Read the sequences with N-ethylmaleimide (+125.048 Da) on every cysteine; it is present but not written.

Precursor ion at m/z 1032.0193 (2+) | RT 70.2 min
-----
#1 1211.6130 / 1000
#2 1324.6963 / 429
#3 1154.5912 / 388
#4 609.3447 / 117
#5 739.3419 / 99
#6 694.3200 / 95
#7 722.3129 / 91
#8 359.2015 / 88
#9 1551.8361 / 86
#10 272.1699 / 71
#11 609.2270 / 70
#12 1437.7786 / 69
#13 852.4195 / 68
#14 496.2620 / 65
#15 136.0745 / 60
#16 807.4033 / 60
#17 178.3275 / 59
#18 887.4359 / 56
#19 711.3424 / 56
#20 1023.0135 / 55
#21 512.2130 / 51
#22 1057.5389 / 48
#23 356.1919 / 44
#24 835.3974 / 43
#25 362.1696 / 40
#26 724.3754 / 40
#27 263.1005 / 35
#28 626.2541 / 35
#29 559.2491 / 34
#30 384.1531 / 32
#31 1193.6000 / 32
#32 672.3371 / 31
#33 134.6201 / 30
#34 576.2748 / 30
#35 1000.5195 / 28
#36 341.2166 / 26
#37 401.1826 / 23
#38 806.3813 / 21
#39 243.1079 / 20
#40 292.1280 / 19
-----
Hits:
1. YGYQNLIGPGLYDIHSPR (near certain, 99%)
Mods: none
Monoisotopic mass: 2062.0272 Da
Precursor error: -1.5 ppm
Intensity explained: 88%
Bonds covered: 14 of 17
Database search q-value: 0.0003
Taxon: Rhodotorula toruloides
Residues the ladder does not order: Y1-Y3, P17-R18
Fragment ions: 1211.6130 (y11); 1324.6963 (y12); 1154.5912 (y10); 609.3447 (y5); 739.3419 (b6); 722.3129 (b6-NH3); 359.2015 (y3); 1551.8361 (y14); 272.1699 (y2); 609.2270 (b5-NH3); 1437.7786 (y13); 852.4195 (b7); 496.2620 (y4); 136.0745 (Imm-Y); 887.4359 (y7); 711.3424 (a6); 1023.0135 (p-H2O++); 512.2130 (b4); 1057.5389 (y9); 356.1919 (internal-QNL); 835.3974 (b7-NH3); 724.3754 (y6); 626.2541 (b5); 384.1531 (b3); 1193.6000 (y11-H2O); 1000.5195 (y8); 341.2166 (internal-NLI); 243.1079 (internal-QN); 292.1280 (internal-YQ)

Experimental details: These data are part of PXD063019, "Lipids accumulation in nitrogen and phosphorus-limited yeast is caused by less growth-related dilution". Species in the dataset: Yarrowia lipolytica and Rhodotorula toruloides. Sample details: strain: IFO0880; material: cells; method: label-free data-dependent acquisition, Orbitrap Fusion Lumos. Enzymatic digestion was performed using trypsin. Fragmentation mode: HCD.